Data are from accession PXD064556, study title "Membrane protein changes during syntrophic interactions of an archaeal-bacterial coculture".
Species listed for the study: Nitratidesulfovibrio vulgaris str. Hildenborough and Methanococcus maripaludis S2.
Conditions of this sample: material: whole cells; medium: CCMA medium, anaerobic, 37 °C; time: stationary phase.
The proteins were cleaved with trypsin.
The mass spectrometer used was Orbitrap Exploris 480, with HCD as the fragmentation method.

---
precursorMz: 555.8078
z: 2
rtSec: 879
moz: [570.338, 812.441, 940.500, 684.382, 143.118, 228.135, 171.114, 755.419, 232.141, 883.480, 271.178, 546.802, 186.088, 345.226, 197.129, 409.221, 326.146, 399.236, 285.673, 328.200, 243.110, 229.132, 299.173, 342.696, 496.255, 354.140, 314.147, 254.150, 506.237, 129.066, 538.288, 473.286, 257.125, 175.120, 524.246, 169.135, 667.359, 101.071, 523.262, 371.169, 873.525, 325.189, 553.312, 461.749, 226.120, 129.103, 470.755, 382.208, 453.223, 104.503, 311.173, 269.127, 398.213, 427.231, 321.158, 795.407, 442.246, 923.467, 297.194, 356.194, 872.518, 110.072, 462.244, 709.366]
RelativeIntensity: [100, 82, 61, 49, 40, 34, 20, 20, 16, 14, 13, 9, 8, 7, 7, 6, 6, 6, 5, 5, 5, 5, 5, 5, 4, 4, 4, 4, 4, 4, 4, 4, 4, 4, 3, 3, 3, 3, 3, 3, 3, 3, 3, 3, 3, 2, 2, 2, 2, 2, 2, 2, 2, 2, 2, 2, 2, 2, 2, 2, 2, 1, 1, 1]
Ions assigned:
y_5 570.34
y_8 812.44
y_10 940.50
y_6 684.38
a_2 143.12
b_3 228.14
b_2 171.11
y_7 755.42
y_2 232.14
y_9 883.48
a_4 271.18
parent-H2O++ 546.80
internal AN 186.09
y_3 345.23
b_6-H2O 409.22
a_6 399.24
y_3-NH3 328.20
internal GAN 243.11
b_4 299.17
y_6++ 342.70
internal AGAN 314.15
internal GA 129.07
y_4 473.29
internal GAGA 257.13
y_1 175.12
b_7-NH3 524.25
y_6-NH3 667.36
imm Q 101.07
b_7-H2O 523.26
y_5-NH3 553.31
internal PQ 226.12
y_10++ 470.76
y_8-NH3++ 398.21
b_6 427.23
y_8-NH3 795.41
y_9++ 442.25
y_10-NH3 923.47
b_5 356.19
y_10-NH3++ 462.24
ID: GLGAGANPQIGR
How sure: very high
Other candidates: none close
Mods: none | Theoretical neutral mass: 1109.5942 Da | Intensity explained: 87% | Backbone bonds with an ion: 10 of 11 | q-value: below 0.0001 | Protein: Cell division protein FtsZ (ftsZ, Q728V3) | Location: 68-79 | Neutral mass: 1109.601 Da | Order not shown by the fragments: G1-L2